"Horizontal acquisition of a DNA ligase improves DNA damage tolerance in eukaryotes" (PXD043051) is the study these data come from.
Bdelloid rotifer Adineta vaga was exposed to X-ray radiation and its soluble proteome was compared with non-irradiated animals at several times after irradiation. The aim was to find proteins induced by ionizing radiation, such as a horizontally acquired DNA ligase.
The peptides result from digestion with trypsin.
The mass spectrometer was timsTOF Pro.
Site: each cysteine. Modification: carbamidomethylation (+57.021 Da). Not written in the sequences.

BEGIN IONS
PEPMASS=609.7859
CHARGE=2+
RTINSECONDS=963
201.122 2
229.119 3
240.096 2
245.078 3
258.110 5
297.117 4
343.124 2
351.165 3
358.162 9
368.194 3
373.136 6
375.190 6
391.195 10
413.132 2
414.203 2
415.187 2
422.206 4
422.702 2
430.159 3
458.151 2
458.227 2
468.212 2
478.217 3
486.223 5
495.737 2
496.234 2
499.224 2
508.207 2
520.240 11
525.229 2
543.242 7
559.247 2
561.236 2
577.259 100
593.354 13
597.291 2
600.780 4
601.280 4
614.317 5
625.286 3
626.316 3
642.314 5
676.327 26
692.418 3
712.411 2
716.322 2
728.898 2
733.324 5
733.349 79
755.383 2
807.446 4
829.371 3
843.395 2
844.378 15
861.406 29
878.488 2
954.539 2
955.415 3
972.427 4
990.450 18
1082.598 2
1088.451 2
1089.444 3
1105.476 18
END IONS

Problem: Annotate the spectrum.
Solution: 391.195 = y3 +SER, 520.240 = y4 +E, 577.259 = y5 +G, 676.327 = y6 +V, 733.349 = y7 +G, 861.406 = y8 +Q, 990.450 = y9 +E, 1105.476 = y10 +D, 229.119 = b2 +LD, 358.162 = b3 +E, 486.223 = b4 +Q, 543.242 = b5 +G, 642.314 = b6 +V, 559.247 = y5-H2O, 716.322 = y7-NH3, 843.395 = y8-H2O, 844.378 = y8-NH3, 422.206 = y8-H2O^2, 1088.451 = y10-NH3, 468.212 = b4-H2O, 525.229 = b5-H2O, 625.286 = b6-NH3, 201.122 = a2, 458.227 = a4, 614.317 = a6, 600.780 = precursor-H2O^2, 240.096 = int(EQ-H2O), 245.078 = int(DE), 258.110 = int(EQ), 373.136 = int(DEQ), 430.159 = int(DEQG), 601.280 = precursor-H2O^2 13C

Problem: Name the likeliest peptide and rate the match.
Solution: LDEQGVGESER, probability 0.99

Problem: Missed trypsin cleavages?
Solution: The peptide contains none.

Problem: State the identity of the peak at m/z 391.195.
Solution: m/z 391.195 = y3; the last 3 residues (SER), charge 1+.

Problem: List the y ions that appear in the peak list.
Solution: y3, y4, y5, y6, y7, y8, y9 and y10.

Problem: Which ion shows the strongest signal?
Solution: The m/z 577.259 peak is y5, meaning the last 5 residues (GESER), charge 1+.